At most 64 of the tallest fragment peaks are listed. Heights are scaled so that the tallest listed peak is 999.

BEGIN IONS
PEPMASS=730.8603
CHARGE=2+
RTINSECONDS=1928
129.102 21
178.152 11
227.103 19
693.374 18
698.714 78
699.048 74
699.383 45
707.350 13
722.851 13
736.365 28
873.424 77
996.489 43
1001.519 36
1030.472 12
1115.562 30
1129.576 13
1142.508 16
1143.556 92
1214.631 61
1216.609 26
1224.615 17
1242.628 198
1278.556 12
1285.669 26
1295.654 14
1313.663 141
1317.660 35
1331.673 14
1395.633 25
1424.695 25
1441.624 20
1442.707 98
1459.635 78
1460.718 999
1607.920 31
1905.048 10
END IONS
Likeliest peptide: (+42.01)-TTSQKHRDFVAE
Certainty: very high, 99%
Next best: -
Molecular formula: C62H97N19O22
Calculated monoisotopic mass: 1459.7056 Da
Share of listed intensity explained: 76%
Backbone bonds with an ion: 10 of 11
From protein: Barrier-to-autointegration factor (BANF1, O75531)
Protein positions: 2-13
Protein's organism: Homo sapiens
Order not fixed by the main ion series: R7-D8
Peak labels: {"227.103": "b2-H2O", "707.350": "b6-H2O", "736.365": "y6", "873.424": "y7", "996.489": "b8", "1001.519": "y8", "1115.562": "a9", "1129.576": "y9", "1143.556": "b9", "1214.631": "a10", "1216.609": "y10", "1224.615": "b10-H2O", "1242.628": "b10", "1285.669": "a11", "1295.654": "b11-H2O", "1313.663": "b11", "1317.660": "y11", "1460.718": "prec"}

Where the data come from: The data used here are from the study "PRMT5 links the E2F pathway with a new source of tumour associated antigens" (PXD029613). The biological material was derived from Homo sapiens. Sample details: strain: HCT116; material: colon cancer cells. The experiment did not involve protease digestion of the sample. The data come from Orbitrap Fusion Lumos.